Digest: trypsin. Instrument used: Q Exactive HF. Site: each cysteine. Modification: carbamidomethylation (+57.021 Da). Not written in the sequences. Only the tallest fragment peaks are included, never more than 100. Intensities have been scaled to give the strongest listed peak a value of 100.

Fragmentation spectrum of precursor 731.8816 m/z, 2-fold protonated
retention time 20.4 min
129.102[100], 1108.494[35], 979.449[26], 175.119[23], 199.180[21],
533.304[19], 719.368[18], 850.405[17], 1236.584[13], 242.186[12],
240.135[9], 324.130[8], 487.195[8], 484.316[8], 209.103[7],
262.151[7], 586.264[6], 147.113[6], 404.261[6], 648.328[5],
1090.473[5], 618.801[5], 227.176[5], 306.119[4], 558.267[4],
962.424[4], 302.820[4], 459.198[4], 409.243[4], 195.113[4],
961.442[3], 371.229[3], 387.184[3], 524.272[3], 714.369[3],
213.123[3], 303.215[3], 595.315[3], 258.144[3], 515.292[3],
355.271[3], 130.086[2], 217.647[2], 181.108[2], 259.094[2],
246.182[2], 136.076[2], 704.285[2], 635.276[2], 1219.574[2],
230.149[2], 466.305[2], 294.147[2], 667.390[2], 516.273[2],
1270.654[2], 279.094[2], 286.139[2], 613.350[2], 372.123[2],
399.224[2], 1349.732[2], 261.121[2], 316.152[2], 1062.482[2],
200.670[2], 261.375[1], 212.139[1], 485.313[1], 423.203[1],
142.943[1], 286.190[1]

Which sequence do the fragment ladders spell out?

In neutral form, the 2+ precursor at m/z 731.8816 has a mass of 1461.749 Da.

y series, read from the C-terminus, beginning at water plus a proton (19.018):
y1 175.119: +156.101 = R
y2 303.215: +128.096 = K
y3 404.261: +101.046 = T
y4 533.304: +129.043 = E
y5 648.328: +115.024 = D
y6 719.368: +71.040 = A
y7 850.405: +131.037 = M
y8 979.449: +129.044 = E
y9 1108.494: +129.045 = E
y10 1236.584: +128.090 = K
Remainder from the last y ion to MH+: 226.17 = maybe L/I + L/I

Here is the b series, read from the N-terminus and starting from a proton (1.007):
b2 227.176: +226.169 = maybe L/I + L/I
b3 355.271: +128.095 = K
b4 484.316: +129.045 = E
b5 613.350: +129.034 = E

Combined: (226.169 Da)KEEMADETKR. These steps give only the mass of each gap.

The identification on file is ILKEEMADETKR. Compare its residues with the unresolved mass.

226.169 = IL (calculated 226.168)
Total: 1461.750 Da calculated, 1461.749 Da from the precursor.

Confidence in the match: firm, 99%
Annotation: 175.119 is y1, 199.180 is a2, 212.139 is int. TK-H2O, 227.176 is b2, 230.149 is int. TK, 240.135 is int. KE-H2O, 242.186 is int. LK, 258.144 is int. KE, 259.094 is int. EE, 286.190 is y2-NH3, 303.215 is y2, 355.271 is b3, 371.229 is int. LKE, 387.184 is int. KEE, 404.261 is y3, 466.305 is b4-H2O, 484.316 is b4, 515.292 is y4-H2O, 516.273 is y4-NH3, 533.304 is y4, 613.350 is b5, 618.801 is y10^2, 648.328 is y5, 719.368 is y6, 850.405 is y7, 961.442 is y8-H2O, 962.424 is y8-NH3, 979.449 is y8, 1090.473 is y9-H2O, 1108.494 is y9, 1219.574 is y10-NH3, 1236.584 is y10, 1270.654 is b11-H2O